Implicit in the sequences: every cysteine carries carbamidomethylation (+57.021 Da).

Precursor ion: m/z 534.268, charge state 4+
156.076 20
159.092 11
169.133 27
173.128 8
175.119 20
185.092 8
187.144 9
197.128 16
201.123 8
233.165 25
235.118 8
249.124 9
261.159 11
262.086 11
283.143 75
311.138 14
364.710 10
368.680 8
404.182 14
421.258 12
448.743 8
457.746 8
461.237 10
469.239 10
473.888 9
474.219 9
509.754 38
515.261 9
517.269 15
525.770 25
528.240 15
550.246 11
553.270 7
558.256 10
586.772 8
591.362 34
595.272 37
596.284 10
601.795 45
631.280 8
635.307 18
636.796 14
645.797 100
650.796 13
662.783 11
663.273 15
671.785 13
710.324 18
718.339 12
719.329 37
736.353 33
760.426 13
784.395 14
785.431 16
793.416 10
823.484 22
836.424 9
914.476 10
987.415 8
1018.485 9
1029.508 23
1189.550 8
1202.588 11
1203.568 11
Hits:
1) KEETFTPVPSPHYMEITK (90%)
PTMs: none
Explained intensity: 27%
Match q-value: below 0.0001
Measured neutral mass: 2133.043 Da
Residues the ladder does not order: K1-F5, P7-V8, Y13-K18
Ions assigned: 185.092 b_3-18^2, 368.680 b_6^2, 461.237 y_7^2, 509.754 y_8^2, 515.261 b_9^2, 553.270 y_9^2, 601.795 y_10^2, 635.307 b_5, 718.339 b_6-18, 719.329 b_6-17, 736.353 b_6, 784.395 y_6, 914.476 b_8-18, 1018.485 y_8, 1029.508 b_9, 1202.588 y_10

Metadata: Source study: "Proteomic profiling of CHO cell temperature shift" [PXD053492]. Sample species: Cricetulus griseus. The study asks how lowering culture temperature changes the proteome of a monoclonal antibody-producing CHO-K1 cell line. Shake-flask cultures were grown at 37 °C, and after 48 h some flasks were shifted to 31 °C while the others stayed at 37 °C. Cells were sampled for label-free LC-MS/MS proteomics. Sample details: strain: CHO-K1 (monoclonal antibody producing); material: cells; medium: SFM-II; treatment: 37 °C (no shift). Proteolytic enzyme: trypsin. MS/MS on Orbitrap Eclipse, fragmentation by HCD.